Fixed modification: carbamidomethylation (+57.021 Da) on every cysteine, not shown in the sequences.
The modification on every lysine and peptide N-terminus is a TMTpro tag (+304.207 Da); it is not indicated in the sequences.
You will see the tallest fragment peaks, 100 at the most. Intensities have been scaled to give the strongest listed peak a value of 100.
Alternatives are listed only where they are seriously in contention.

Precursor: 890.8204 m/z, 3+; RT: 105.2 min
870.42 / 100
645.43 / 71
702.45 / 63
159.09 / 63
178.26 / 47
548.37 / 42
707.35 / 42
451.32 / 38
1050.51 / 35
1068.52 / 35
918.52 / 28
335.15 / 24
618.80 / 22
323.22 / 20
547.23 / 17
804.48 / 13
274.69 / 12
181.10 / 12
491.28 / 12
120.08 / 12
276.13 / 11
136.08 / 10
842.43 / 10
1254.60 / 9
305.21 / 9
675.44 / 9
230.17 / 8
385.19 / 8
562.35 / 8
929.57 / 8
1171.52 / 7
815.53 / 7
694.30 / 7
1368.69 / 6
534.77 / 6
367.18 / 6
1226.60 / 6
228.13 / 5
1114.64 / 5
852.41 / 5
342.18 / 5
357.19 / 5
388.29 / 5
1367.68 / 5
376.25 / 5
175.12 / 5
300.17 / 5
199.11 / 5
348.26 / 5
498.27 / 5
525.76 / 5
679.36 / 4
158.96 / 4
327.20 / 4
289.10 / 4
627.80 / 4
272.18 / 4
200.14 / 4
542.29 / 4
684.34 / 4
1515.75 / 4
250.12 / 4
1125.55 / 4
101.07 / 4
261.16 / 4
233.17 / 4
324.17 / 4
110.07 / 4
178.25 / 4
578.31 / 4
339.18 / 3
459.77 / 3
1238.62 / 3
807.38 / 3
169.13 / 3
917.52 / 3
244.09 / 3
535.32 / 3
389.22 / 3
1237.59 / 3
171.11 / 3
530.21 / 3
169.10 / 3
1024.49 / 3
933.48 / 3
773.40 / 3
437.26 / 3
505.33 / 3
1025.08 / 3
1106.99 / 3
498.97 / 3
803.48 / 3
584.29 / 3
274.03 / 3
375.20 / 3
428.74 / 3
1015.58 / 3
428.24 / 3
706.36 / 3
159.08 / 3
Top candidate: ADSEYPTWLFQVNLGPPK, secure
Modified residues: only the fixed ones; Calculated mass: 2669.4350 Da; Precursor mass error: +1.6 ppm; Explained intensity: 68%; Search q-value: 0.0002; From protein: Large ribosomal subunit protein mL54 (Mrpl54, Q9CPW3); Location: 85-102; Residues the ladder does not order: P6-T7, F10-V12
Ion assignments:
Q immonium: 101.07
F immonium: 120.08
Y immonium: 136.08
W immonium: 159.09
int. LG: 171.11
int. PT-H2O: 181.10
int. PT: 199.11
int. QV-CO: 200.14
int. QV: 228.13
int. LF-CO: 233.17
int. LF: 261.16
int. WL-CO: 272.18
y2²⁺: 274.69
int. FQ: 276.13
int. WL: 300.17
tag ion: 305.21
y3²⁺: 323.22
int. VNL: 327.20
int. QVN: 342.18
a1: 348.26
int. PTW-H2O: 367.18
int. FQV: 375.20
b1: 376.25
int. PTW: 385.19
int. LFQ: 389.22
y1: 451.32
b2: 491.28
int. PTWL: 498.27
y2: 548.37
b3: 578.31
y3: 645.43
a4: 679.36
y4: 702.45
b4: 707.35
int. PTWLFQ: 773.40
y5: 815.53
a5: 842.43
b5-H2O: 852.41
b5: 870.42
y6: 929.57
b7-H2O: 1050.51
b7: 1068.52
a8: 1226.60
b8: 1254.60
b9: 1367.68
b9 13C: 1368.69
Apparently also in the isolation window: SLGIENPVCQVSNYLFPDCR (3+, m/z 891.44): y1 175.12, y2 335.15, b2 505.33, y4 547.23, b3 562.35, b4 675.44, y5 694.30, b5 804.48, y6 807.38, b6 918.52, b7 1015.58, b8 1114.64, y9 1171.52

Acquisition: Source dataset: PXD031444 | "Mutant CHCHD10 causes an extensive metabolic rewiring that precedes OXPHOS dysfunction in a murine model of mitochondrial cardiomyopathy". Sample organism: Mus musculus. Sample conditions: material: heart. Digestion of the proteins employed trypsin. Which instrument and fragmentation? Orbitrap Fusion Lumos and HCD.